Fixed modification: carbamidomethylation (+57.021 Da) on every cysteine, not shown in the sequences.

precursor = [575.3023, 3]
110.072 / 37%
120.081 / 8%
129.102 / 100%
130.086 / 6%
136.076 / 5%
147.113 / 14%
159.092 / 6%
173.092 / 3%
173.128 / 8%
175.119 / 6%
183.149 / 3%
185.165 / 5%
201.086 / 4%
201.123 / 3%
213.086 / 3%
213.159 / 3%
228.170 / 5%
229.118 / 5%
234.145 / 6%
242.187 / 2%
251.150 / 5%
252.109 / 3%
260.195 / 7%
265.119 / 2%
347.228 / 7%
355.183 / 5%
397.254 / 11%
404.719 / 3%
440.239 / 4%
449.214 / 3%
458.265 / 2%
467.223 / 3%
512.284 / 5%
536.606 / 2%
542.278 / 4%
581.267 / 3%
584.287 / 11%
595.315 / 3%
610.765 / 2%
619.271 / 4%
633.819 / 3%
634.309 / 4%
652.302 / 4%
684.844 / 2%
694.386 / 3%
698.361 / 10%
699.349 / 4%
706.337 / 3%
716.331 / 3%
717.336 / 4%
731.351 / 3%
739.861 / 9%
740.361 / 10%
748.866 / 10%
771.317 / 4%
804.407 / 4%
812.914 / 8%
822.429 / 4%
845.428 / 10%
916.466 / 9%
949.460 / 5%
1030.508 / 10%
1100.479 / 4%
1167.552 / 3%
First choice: VKETVHNAFWDHLK (high)
Error: +0.5 ppm
Matched intensity: 74%
Backbone bonds with an ion: 12 of 13
Organism: Homo sapiens
Measured neutral mass: 1722.885 Da
Assignments:
110.072 / 37% "imm H"
120.081 / 8% "imm F"
129.102 / 100% "y1-H2O"
130.086 / 6% "y1-NH3"
136.076 / 5% "?"
147.113 / 14% "y1"
159.092 / 6% "imm W"
173.092 / 3% "?"
173.128 / 8% "TV-CO internal"
175.119 / 6% "?"
183.149 / 3% "?"
185.165 / 5% "?"
201.086 / 4% "?"
201.123 / 3% "TV internal"
213.086 / 3% "?"
213.159 / 3% "?"
228.170 / 5% "b2"
229.118 / 5% "?"
234.145 / 6% "?"
242.187 / 2% "y2-H2O"
251.150 / 5% "HL internal"
252.109 / 3% "HN internal"
260.195 / 7% "y2"
265.119 / 2% "?"
347.228 / 7% "?"
355.183 / 5% "?"
397.254 / 11% "y3"
404.719 / 3% "b7²⁺"
440.239 / 4% "b8²⁺"
449.214 / 3% "?"
458.265 / 2% "b4"
467.223 / 3% "ETVH internal"
512.284 / 5% "y4"
536.606 / 2% "?"
542.278 / 4% "y13³⁺"
581.267 / 3% "?"
584.287 / 11% "y9²⁺"
595.315 / 3% "?"
610.765 / 2% "?"
619.271 / 4% "?"
633.819 / 3% "y10²⁺"
634.309 / 4% "?"
652.302 / 4% "?"
684.844 / 2% "?"
694.386 / 3% "b6"
698.361 / 10% "y5"
699.349 / 4% "?"
706.337 / 3% "?"
716.331 / 3% "?"
717.336 / 4% "?"
731.351 / 3% "?"
739.861 / 9% "y12-H2O²⁺"
740.361 / 10% "y12-H2O²⁺ 13C"
748.866 / 10% "y12²⁺"
771.317 / 4% "?"
804.407 / 4% "y13-NH3²⁺"
812.914 / 8% "y13²⁺"
822.429 / 4% "?"
845.428 / 10% "y6"
916.466 / 9% "y7"
949.460 / 5% "?"
1030.508 / 10% "y8"
1100.479 / 4% "?"
1167.552 / 3% "?"

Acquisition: In terms of species, the sample is from Homo sapiens. Recorded for this sample: material: ejaculated spermatozoa. The protein sample was treated with trypsin for digestion. MS/MS fragmentation: HCD.